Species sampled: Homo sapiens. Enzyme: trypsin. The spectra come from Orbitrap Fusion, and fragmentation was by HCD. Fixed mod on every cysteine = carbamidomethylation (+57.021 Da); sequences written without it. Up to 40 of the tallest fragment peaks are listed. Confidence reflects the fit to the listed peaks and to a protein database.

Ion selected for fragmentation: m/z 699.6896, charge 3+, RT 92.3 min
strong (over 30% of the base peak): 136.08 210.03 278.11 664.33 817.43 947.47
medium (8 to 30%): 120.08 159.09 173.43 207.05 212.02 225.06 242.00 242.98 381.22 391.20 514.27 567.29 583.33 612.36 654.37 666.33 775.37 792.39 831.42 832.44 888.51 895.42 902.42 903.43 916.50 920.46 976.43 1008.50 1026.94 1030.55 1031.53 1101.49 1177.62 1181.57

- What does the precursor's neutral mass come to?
  2096.047 Da, calculated as (m/z − 1.00728) × 3.

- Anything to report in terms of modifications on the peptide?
  Yes, the following: a heavy SILAC label on R1 and a heavy SILAC label on R18.

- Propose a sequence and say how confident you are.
  R[Label:13C(6)]SLGYAYVNFQQPADAER[Label:13C(6)] - 0.99

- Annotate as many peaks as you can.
  imm F	120.08
imm Y	136.08
y3	381.22
y5	567.29
b5	583.33
b6	654.37
y6	664.33
y7-NH3	775.37
y7	792.39
b7	817.43
a8	888.51
y8-NH3	903.43
b8	916.50
y8	920.46
b9	1030.55
b10	1177.62
y10	1181.57

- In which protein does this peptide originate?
  Polyadenylate-binding protein 1 (PABPC1, P11940), residues 50 to 67 (shared; other genes: 1).